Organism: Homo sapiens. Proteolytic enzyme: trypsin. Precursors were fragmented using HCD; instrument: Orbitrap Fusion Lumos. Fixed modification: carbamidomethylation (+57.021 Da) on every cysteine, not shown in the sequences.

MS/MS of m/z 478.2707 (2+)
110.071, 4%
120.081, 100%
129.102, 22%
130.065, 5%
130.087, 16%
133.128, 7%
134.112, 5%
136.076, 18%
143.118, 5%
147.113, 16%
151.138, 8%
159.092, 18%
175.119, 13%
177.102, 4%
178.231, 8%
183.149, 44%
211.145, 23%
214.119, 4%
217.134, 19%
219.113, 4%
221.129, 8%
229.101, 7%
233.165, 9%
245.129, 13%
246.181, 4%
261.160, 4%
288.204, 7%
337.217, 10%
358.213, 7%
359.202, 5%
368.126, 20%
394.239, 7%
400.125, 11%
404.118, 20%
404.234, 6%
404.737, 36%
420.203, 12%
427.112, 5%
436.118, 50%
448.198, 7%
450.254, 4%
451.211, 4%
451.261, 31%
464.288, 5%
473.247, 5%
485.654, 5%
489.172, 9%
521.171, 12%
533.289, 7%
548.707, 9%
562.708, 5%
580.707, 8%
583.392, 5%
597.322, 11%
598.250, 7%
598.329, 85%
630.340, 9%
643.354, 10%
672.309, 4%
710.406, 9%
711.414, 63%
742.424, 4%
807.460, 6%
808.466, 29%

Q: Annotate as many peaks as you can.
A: y1 +K(+4) (151.138) | y2 +W (337.217) | y3 +G (394.239) | y4 +G (451.261) | y5 +F (598.329) | y6 +L (711.414) | y7 +P (808.466) | y7^2 (404.737) | b2 +FP (245.129) | b3 +L (358.213) | y1-H2O (133.128) | y1-NH3 (134.112) | a2 (217.134) | int. PL-CO (183.149) | int. PL (211.145) | int. LF-CO (233.165) | int. LF (261.160) | int. FGGW (448.198) | immonium F (120.081) | immonium W (159.092)

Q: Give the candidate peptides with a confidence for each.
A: FPLFGGWK(+4)
Posterior probability: 99%
Other possibilities: n/a

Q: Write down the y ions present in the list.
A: y1, y2, y3, y4, y5, y6 and y7.

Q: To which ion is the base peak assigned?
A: The peak at m/z 120.081 is the ion immonium F, which here means the immonium ion of phenylalanine.

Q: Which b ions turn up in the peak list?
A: b2 and b3.